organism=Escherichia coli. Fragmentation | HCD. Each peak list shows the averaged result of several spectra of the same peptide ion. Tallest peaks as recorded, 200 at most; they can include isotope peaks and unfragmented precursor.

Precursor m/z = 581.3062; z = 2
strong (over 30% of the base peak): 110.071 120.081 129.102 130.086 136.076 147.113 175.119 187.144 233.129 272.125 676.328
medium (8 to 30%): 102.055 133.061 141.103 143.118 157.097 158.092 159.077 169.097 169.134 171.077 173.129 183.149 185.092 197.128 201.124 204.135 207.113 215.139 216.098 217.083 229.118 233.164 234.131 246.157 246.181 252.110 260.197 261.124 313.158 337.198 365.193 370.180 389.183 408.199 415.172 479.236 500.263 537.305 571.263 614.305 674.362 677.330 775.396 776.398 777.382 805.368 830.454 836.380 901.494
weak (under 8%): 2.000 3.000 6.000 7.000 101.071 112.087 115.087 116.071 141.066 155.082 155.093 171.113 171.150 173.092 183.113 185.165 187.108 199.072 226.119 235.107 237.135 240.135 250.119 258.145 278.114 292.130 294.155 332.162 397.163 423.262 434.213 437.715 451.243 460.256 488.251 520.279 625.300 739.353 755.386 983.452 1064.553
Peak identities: 147.113 y1, 260.197 y2, 423.262 y3, 537.305 y4, 674.362 y5, 830.454 y7, 901.494 y8, 1064.553 y9, 261.124 b2, 332.162 b3, 389.183 b4, 488.251 b5, 313.158 b6 2+, 739.353 b7, 370.180 b7 2+, 129.102 y1-H2O, 130.086 y1-NH3, 520.279 y4-NH3, 233.129 a2, 460.256 a5, 292.130 int YAG, 294.155 int GVH, 365.193 int AGVH, 408.199 int GVHN, 415.172 int HNY, 110.071 imm. H, 136.076 imm. Y, 234.131 a2 iso1
Putative IDs:
1. PYAGVHNYLK, probability 99%
PTMs: none
Elemental formula: C55H80N14O14
Calculated monoisotopic mass: 1160.5978 Da
Protein match: Sugar phosphatase YidA (yidA, P0A8Y5)
Protein positions: 46-55
Organism: Escherichia coli